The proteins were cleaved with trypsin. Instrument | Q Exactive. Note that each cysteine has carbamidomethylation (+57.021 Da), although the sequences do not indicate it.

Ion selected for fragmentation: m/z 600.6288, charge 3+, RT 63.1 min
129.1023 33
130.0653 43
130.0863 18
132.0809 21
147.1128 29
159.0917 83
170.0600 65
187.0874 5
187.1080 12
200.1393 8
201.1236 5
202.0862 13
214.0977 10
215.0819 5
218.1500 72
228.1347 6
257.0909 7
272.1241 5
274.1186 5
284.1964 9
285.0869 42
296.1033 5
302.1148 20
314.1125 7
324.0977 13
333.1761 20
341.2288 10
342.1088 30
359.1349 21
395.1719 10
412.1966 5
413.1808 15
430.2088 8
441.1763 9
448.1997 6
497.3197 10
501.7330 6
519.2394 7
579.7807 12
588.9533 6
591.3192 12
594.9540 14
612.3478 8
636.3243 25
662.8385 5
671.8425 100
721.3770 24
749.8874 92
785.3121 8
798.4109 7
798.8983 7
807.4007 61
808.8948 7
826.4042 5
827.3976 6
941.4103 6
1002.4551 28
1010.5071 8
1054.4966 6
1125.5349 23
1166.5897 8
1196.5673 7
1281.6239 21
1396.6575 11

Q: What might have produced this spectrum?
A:
1. WDGVALRPPGTMADDAK | confident

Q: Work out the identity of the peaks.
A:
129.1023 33 y(1)-18
130.0653 43 n/a
130.0863 18 y(1)-17
132.0809 21 n/a
147.1128 29 y(1)
159.0917 83 Imm-W
170.0600 65 n/a
187.0874 5 n/a
187.1080 12 n/a
200.1393 8 y(2)-18
201.1236 5 y(2)-17
202.0862 13 n/a
214.0977 10 n/a
215.0819 5 n/a
218.1500 72 y(2)
228.1347 6 int GVA
257.0909 7 n/a
272.1241 5 int DGV
274.1186 5 a(2)
284.1964 9 int VAL
285.0869 42 n/a
296.1033 5 n/a
302.1148 20 b(2)
314.1125 7 n/a
324.0977 13 n/a
333.1761 20 y(3)
341.2288 10 int ALR
342.1088 30 n/a
359.1349 21 b(3)
395.1719 10 n/a
412.1966 5 n/a
413.1808 15 n/a
430.2088 8 n/a
441.1763 9 n/a
448.1997 6 y(4)
497.3197 10 n/a
501.7330 6 y(10)^2
519.2394 7 y(5)
579.7807 12 y(11)^2
588.9533 6 n/a
591.3192 12 n/a
594.9540 14 p-17^3
612.3478 8 n/a
636.3243 25 y(12)^2
662.8385 5 y(13)-18^2
671.8425 100 y(13)^2
721.3770 24 y(14)^2
749.8874 92 y(15)^2
785.3121 8 n/a
798.4109 7 n/a
798.8983 7 n/a
807.4007 61 y(16)^2
808.8948 7 n/a
826.4042 5 n/a
827.3976 6 n/a
941.4103 6 n/a
1002.4551 28 y(10)
1010.5071 8 n/a
1054.4966 6 n/a
1125.5349 23 n/a
1166.5897 8 n/a
1196.5673 7 n/a
1281.6239 21 n/a
1396.6575 11 n/a

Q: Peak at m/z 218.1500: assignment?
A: m/z 218.1500 is due to y(2), that is, the last 2 residues (AK), charge 1+.

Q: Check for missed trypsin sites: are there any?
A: There are none.

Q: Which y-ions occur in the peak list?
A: y1, y2, y3, y4, y5, y10, y11, y12, y13, y14, y15 and y16.

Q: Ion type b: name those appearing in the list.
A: b2 and b3.